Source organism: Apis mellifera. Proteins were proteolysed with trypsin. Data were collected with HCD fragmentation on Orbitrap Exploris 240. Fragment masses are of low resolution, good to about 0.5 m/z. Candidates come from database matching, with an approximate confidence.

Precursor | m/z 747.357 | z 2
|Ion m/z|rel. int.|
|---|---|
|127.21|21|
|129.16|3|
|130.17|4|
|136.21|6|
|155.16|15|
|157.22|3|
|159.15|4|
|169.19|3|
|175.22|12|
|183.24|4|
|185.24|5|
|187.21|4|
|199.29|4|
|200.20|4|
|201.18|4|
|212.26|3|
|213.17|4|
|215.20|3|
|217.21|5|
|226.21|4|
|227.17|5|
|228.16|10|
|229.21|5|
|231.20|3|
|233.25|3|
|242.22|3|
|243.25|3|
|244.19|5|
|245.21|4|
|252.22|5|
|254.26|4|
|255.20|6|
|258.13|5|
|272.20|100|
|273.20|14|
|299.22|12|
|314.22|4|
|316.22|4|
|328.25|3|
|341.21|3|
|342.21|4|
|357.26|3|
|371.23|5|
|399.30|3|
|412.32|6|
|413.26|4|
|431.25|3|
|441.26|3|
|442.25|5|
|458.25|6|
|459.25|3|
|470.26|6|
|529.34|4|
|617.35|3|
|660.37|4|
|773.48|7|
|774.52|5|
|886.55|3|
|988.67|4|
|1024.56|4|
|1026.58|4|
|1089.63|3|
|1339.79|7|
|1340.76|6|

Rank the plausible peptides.
GPPFAFVEFDDPR (99%)

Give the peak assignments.
  175.22 y1+
  272.20 y2+
  1024.56 y8+
  1339.79 y11+
  155.16 b2+
  252.22 b3+
  399.30 b4+
  470.26 b5+
  617.35 b6+
  157.22 y1-H2O+
  254.26 y2-H2O+
  255.20 y2-NH3+
  1089.63 b10-H2O+
  127.21 a2+
  371.23 a4+
  442.25 a5+
  1340.76 y11+ 13C

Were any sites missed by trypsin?
No.